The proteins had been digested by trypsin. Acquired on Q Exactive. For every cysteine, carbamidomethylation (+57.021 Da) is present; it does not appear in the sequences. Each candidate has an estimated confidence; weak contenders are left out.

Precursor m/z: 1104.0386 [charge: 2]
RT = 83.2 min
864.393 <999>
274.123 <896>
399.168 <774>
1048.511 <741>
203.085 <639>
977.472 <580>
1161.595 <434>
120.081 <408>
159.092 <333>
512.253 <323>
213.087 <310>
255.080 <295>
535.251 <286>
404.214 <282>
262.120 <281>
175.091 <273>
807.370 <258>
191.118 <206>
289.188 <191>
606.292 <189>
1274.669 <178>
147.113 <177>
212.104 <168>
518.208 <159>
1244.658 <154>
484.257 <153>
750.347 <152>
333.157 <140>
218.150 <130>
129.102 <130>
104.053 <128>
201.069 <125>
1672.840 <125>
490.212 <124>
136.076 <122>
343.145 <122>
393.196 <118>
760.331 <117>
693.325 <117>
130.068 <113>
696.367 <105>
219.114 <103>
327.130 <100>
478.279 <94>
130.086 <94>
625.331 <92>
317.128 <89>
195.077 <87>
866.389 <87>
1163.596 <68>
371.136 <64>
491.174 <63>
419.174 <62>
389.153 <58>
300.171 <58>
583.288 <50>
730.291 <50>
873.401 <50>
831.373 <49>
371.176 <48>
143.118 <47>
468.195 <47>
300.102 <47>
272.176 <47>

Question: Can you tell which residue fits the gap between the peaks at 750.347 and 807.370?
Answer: Difference 57.023, in line with glycine (G) (residue mass 57.021).

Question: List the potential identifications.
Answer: MAAFNPDWIIALGGGSAMDAAK
P(correct): 0.99

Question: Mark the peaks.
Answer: 104.053 M immonium, 120.081 F immonium, 129.102 y_1-18, 130.086 y_1-17, 147.113 y_1, 159.092 W immonium, 175.091 a_2, 191.118 internal-AF-28, 203.085 b_2, 212.104 internal-NP, 213.087 internal-PD, 218.150 y_2, 219.114 internal-AF, 262.120 internal-FN, 272.176 internal-WI-28, 274.123 b_3, 289.188 y_3, 300.171 internal-WI, 327.130 internal-NPD, 333.157 internal-AFN, 399.168 internal-PDW, 404.214 y_4, 512.253 internal-PDWI, 518.208 b_5-17, 535.251 y_5, 606.292 y_6, 625.331 internal-PDWII, 693.325 y_7, 730.291 b_7-17, 750.347 y_8, 807.370 y_9, 864.393 y_10, 977.472 y_11, 1048.511 y_12, 1161.595 y_13, 1274.669 y_14

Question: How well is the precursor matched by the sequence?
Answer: A theoretical m/z of 1104.0348 puts the error at +3.4 ppm.

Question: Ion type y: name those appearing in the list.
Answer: y1, y2, y3, y4, y5, y6, y7, y8, y9, y10, y11, y12, y13 and y14.

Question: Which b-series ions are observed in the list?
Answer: b2 and b3.

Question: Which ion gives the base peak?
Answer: m/z 864.393 is due to y_10, that is, the last 10 residues (GGGSAMDAAK), charge 1+.